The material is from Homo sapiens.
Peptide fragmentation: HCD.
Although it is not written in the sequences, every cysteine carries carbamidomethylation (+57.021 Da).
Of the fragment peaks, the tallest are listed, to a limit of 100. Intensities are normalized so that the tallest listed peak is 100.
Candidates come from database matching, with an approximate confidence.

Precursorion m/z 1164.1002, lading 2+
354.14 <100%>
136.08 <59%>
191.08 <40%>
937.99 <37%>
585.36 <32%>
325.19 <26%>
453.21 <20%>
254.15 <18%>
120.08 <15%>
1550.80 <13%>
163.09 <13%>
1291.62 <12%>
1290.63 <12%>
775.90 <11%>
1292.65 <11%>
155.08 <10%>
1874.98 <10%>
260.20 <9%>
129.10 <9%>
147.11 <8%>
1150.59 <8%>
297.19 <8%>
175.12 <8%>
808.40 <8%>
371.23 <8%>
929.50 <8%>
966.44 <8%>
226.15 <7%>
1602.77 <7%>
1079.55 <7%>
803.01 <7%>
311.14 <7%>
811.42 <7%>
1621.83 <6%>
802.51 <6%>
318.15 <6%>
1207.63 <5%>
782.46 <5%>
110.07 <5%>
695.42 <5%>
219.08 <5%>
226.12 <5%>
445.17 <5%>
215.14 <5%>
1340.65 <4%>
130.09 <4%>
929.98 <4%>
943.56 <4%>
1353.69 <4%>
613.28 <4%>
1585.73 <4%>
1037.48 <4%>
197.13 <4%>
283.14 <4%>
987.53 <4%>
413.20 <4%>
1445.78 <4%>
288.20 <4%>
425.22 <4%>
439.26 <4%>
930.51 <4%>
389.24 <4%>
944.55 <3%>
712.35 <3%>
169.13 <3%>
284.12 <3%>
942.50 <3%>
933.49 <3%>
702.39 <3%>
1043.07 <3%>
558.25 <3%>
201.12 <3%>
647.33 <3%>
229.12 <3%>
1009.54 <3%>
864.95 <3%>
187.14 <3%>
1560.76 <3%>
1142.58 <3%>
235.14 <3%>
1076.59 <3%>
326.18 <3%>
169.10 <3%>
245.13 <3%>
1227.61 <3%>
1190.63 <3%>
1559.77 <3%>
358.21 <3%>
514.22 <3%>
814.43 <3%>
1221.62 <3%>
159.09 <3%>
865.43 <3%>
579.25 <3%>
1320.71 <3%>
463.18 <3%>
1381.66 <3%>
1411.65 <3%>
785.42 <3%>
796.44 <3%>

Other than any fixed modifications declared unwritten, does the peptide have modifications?
Yes - carbamylation on the N-terminus.

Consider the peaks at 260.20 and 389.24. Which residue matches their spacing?
A gap of 129.04 fits glutamate (E), residue mass 129.04.

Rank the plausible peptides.
(carb)-FYVPGVAPINFHQNDPVEIK, confident

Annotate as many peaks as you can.
110.07 = immonium H | 120.08 = immonium F | 129.10 = y1-H2O | 130.09 = y1-NH3 | 136.08 = immonium Y | 147.11 = y1 | 155.08 = PG internal | 163.09 = a1 | 169.10 = AP internal | 169.13 = VP-CO internal | 191.08 = b1 | 197.13 = VP internal | 201.12 = VE-CO internal | 229.12 = VE internal | 254.15 = VPG internal | 260.20 = y2 | 325.19 = PIN internal | 354.14 = b2 | 371.23 = y3-H2O | 389.24 = y3 | 425.22 = a3 | 439.26 = PVEI internal | 453.21 = b3 | 585.36 = y5 | 775.90 = y13++ | 811.42 = y14++ | 814.43 = y7 | 937.99 = y17++ | 942.50 = y8 | 987.53 = b9 | 1079.55 = y9 | 1340.65 = y11 | 1550.80 = y13 | 1621.83 = y14 | 1874.98 = y17

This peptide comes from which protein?
Transmembrane 9 superfamily member 4 (TM9SF4, Q92544), residues 24 to 43.